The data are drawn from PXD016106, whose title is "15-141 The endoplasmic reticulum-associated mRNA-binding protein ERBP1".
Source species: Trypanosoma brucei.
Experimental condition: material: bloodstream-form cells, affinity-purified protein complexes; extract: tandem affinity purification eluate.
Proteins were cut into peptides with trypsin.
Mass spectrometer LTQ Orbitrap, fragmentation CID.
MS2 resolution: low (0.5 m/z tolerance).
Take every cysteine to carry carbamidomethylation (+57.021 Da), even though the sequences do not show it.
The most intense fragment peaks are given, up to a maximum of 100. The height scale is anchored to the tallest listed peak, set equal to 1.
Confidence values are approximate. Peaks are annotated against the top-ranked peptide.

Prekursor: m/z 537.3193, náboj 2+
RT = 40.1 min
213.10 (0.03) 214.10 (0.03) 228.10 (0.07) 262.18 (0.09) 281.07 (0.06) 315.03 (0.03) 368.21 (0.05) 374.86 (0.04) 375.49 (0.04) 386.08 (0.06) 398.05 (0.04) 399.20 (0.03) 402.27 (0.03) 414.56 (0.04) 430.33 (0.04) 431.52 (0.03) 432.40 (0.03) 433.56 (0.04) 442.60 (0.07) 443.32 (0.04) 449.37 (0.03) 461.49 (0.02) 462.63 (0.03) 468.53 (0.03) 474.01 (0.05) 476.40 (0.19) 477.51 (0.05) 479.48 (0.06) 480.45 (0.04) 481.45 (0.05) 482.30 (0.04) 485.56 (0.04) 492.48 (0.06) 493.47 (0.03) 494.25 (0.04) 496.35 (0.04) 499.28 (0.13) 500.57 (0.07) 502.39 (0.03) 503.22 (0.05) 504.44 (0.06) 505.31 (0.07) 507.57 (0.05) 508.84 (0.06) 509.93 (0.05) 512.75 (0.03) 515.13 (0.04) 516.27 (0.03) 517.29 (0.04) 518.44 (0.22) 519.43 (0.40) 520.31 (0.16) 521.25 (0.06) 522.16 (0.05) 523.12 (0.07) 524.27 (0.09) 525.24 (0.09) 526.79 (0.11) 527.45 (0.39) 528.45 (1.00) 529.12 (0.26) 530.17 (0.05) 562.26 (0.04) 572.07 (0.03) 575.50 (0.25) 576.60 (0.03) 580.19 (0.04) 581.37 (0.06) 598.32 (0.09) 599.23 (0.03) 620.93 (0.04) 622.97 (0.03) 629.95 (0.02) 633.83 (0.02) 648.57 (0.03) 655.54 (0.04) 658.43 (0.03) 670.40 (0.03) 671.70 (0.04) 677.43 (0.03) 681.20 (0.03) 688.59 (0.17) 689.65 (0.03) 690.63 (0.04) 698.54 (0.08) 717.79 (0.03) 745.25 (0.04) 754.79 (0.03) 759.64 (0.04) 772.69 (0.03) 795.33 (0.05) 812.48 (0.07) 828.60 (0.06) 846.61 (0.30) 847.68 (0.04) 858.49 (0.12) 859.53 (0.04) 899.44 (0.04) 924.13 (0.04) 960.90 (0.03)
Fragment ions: 528.45: p-H2O^2; 846.61: y8; 575.50: y5; 476.40: y4; 688.59: y6; 499.28: b5; 262.18: y2; 598.32: b6; 228.10: b2; 812.48: b8; 581.37: b6-NH3; 477.51: y4 isotope; 368.21: b4-H2O; 847.68: y8 isotope; 599.23: b6 isotope; 576.60: y5 isotope; 689.65: y6 isotope
Top hit: INSALVTLSR
Reliability: 99%
Formula: C46H84N14O15; Monoisotopic mass: 1072.6241 Da; Mass error: -0.0 ppm; Explained intensity: 35%; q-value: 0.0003; From protein: AP complex subunit beta (Tb10.6k15.2500, Q38AG0); Residues: 298-307; Neutral mass: 1072.624 Da; Residues whose order the peaks leave open: I1-N2, S3-A4, T7-L8, S9-R10